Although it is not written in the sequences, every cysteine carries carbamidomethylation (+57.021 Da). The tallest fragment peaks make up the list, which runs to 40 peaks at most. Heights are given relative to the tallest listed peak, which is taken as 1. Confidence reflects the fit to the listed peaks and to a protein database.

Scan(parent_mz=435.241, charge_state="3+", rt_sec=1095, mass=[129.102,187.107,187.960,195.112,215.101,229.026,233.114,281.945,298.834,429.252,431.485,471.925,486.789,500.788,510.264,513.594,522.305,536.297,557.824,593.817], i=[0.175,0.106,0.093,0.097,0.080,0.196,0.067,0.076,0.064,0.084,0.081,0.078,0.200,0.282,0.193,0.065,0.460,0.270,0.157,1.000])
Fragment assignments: 593.817 is b12++; 500.788 is b10++; 536.297 is b11++; 510.264 is y11++; 187.107 is internal-SV; 429.252 is b4; 215.101 is y2-H2O; 233.114 is y2
Sequences that fit:
  KRGSVRGTSAADV | 90%
PTMs: none; Chemical formula: C52H94N20O19; Cleavages seen: 5 of 12; From protein: Phosphatidylinositol transfer protein beta isoform (PITPNB, P48739); Protein positions: 259-271; Measured neutral mass: 1302.701 Da; Order not shown by the fragments: K1-R2, G3-S4, V5-A10

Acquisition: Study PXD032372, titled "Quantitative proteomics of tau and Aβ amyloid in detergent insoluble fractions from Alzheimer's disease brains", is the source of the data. Sample: Homo sapiens. Experimental condition: material: frontal cortex; clinical group: Alzheimer's disease. For digestion, Lys-N was used. The instrument was Orbitrap Eclipse, and the fragmentation method was HCD.